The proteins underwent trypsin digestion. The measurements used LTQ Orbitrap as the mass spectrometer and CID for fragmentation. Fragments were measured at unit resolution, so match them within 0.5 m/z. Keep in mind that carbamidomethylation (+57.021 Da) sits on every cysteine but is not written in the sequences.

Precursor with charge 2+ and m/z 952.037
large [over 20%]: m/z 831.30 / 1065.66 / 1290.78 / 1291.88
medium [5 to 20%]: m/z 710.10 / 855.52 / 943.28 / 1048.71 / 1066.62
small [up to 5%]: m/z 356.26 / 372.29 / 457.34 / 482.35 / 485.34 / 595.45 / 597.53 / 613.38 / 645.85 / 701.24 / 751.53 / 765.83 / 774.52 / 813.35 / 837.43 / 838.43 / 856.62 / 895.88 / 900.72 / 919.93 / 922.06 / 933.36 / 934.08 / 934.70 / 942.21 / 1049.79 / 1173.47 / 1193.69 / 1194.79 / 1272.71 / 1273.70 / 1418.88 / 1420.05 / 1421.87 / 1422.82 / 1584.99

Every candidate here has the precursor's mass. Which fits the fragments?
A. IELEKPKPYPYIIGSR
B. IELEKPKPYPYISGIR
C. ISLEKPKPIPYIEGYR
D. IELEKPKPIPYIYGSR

D

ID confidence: firm
Assignments: b3 at 356.26, b4 at 485.34, b5 at 613.38, y12²⁺ at 710.10, y14²⁺ at 831.30, y7 at 855.52, y7 13C at 856.62, precursor-H2O²⁺ at 943.28, b9 at 1048.71, b9 13C at 1049.79, y9 at 1065.66, y9 13C at 1066.62, y10 at 1193.69, y10 13C at 1194.79, y11-NH3 at 1273.70, y11 at 1290.78, y11 13C at 1291.88, y12 at 1418.88, y12 13C at 1420.05, b12 at 1421.87, b12 13C at 1422.82, b13 at 1584.99